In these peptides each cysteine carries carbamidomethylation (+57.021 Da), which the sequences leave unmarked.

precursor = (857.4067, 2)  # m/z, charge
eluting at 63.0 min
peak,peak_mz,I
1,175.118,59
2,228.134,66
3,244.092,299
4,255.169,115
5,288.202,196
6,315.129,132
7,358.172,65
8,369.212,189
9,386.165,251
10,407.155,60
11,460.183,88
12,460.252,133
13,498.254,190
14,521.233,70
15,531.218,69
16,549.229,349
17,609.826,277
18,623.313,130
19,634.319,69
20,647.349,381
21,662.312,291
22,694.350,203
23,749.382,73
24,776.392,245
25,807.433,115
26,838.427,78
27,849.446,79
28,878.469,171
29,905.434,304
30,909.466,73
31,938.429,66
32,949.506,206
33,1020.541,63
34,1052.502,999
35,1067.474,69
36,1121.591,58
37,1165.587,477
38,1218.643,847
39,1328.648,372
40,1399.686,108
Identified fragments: 175.118 is y1+, 244.092 is b3+, 288.202 is y2+, 315.129 is b4+, 358.172 is a5+, 386.165 is b5+, 521.233 is a6+, 531.218 is b6-H2O+, 549.229 is b6+, 634.319 is a7+, 647.349 is y5+, 662.312 is b7+, 776.392 is y6+, 905.434 is y7+, 938.429 is b9+, 1052.502 is y8+, 1067.474 is b10+, 1165.587 is y9+, 1328.648 is y10+, 1399.686 is y11+
Leading candidate: GADAAYIFEEPFDIR, probability 0.99
PTMs: none | Elemental formula: C79H112N18O25 | Calculated mass: 1712.8046 Da | Backbone bonds with an ion: 10 of 14 | Source protein: ATP-dependent 6-phosphofructokinase, platelet type (PFKP, Q01813) | Location: 599-613 | Observed mass: 1712.799 Da

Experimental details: The sample derives from Homo sapiens. Precursors were fragmented using HCD.